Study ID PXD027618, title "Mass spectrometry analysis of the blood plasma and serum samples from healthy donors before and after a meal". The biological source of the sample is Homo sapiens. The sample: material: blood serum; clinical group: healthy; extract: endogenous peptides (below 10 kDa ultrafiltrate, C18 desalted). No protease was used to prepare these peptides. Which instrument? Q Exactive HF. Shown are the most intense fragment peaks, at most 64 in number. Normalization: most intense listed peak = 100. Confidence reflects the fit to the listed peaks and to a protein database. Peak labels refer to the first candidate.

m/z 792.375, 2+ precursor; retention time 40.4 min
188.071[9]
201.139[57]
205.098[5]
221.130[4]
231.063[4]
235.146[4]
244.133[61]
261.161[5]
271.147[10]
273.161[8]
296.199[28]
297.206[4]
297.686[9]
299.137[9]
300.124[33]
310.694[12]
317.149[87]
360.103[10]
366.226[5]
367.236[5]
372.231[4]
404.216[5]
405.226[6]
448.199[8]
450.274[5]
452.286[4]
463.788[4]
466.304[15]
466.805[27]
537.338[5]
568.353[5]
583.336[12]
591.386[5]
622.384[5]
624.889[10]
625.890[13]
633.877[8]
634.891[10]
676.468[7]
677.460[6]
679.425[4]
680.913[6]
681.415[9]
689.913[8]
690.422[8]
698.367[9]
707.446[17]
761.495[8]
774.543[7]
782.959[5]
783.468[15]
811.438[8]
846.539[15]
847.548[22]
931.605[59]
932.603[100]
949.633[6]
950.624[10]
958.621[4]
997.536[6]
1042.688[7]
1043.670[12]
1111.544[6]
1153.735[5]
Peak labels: y5 583.336; y6 +D 698.367; y7 +L 811.438; y8 +W 997.536; y9 +N 1111.544; b2 +DD 231.063; b3 +E 360.103; y3-NH3 372.231
Possible identities:
- DDELNWLDHGRTL (0.90)
Modified residues: none | Calculated mass: 1582.7376 Da | Share of listed intensity explained: 7% | Cleavages seen: 7 of 12 | Protein's organism: Homo sapiens | Precursor neutral mass: 1582.735 Da